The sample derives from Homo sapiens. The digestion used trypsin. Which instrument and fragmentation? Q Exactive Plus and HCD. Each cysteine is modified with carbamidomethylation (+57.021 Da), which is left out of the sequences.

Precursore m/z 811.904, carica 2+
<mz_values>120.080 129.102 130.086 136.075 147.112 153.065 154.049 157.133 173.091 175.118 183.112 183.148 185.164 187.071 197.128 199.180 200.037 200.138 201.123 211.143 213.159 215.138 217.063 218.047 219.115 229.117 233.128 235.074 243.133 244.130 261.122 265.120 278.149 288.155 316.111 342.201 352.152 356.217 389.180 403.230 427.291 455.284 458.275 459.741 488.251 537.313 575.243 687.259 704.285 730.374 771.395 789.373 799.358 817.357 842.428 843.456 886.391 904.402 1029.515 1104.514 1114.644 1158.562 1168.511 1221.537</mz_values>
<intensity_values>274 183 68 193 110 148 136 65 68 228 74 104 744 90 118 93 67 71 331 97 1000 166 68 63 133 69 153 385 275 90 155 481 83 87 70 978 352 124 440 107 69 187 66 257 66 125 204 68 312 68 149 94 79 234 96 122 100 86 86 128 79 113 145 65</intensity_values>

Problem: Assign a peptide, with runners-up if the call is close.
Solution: {"VLELPYQGEELSM(+15.99)V": "99%"}

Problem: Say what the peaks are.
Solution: 136.075 imm. Y, 185.164 a_2, 201.123 y_2-CH4SO, 213.159 b_2, 265.120 y_2, 288.155 y_3-CH4SO, 316.111 internal-GEE, 342.201 b_3, 352.152 y_3, 356.217 internal-LEL, 389.180 internal-PYQ, 427.291 a_4, 455.284 b_4, 575.243 internal-PYQGE, 704.285 internal-PYQGEE, 843.456 b_7, 1029.515 b_9, 1104.514 y_10-CH4SO, 1158.562 b_10, 1168.511 y_10